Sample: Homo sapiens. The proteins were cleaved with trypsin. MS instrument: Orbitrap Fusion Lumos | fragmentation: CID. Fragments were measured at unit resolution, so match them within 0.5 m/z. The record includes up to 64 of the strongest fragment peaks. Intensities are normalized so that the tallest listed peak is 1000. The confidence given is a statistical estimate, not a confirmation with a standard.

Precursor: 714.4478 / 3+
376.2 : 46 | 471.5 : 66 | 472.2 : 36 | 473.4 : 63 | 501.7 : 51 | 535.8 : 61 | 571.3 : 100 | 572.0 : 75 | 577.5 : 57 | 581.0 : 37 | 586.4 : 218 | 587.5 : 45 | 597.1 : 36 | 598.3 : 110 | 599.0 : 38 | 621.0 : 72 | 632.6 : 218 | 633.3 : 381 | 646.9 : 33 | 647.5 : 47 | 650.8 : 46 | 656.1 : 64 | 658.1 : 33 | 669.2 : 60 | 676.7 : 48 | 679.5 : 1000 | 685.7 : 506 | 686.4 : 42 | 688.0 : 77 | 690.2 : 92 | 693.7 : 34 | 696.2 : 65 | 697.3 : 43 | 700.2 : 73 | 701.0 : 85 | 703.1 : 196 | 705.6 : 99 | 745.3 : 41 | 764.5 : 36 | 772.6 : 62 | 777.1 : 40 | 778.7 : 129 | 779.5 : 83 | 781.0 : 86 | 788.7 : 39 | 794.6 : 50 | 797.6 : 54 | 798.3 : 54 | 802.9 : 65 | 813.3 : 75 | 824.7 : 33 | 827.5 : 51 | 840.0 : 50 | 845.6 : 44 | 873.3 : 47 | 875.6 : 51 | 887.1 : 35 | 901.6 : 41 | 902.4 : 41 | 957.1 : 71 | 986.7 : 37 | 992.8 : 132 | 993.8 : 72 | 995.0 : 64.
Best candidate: [TMT6plex]-LK[TMT6plex]LEQAVEWPLK[TMT6plex]
ID confidence: secure, 99%
Precursor mass error: -0.6 ppm
Share of listed intensity explained: 18%
Cleavages seen: 5 of 11
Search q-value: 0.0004
Peak annotations: 376.2 (y1), 586.4 (y3), 901.6 (y5), 571.3 (b6 2+), 685.7 (b8 2+), 778.7 (b9 2+), 587.5 (y3 13C)